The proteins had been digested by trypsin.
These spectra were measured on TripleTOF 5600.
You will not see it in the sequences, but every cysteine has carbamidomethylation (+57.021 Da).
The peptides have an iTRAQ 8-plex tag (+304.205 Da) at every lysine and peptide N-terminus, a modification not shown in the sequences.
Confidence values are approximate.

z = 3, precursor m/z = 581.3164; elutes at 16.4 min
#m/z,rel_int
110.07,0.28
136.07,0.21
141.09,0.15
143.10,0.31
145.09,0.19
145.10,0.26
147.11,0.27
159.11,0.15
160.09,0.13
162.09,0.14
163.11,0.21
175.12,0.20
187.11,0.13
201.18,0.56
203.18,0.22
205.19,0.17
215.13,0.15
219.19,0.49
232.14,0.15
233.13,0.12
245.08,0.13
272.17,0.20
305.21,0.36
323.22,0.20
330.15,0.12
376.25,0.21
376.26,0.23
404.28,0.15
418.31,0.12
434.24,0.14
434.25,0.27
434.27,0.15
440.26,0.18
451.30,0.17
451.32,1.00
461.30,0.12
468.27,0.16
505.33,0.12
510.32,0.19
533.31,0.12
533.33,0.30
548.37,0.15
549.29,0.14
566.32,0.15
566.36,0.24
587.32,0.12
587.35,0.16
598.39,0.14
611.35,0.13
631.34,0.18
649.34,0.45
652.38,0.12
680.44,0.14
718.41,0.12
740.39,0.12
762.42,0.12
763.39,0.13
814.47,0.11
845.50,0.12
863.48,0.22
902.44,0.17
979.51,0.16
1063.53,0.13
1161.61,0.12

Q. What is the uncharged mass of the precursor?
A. The calculation (m/z − 1.00728) × 3 returns 1740.927 Da.

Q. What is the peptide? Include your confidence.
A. ENTLTAEIDK
How sure: 0.99

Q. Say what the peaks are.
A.
- y1, 451.32
- y2, 566.36
- y5(2+), 440.26
- b1, 434.25
- b3, 649.34
- b4, 762.42
- b5, 863.48
- b3-H2O, 631.34
- whole tag, 305.21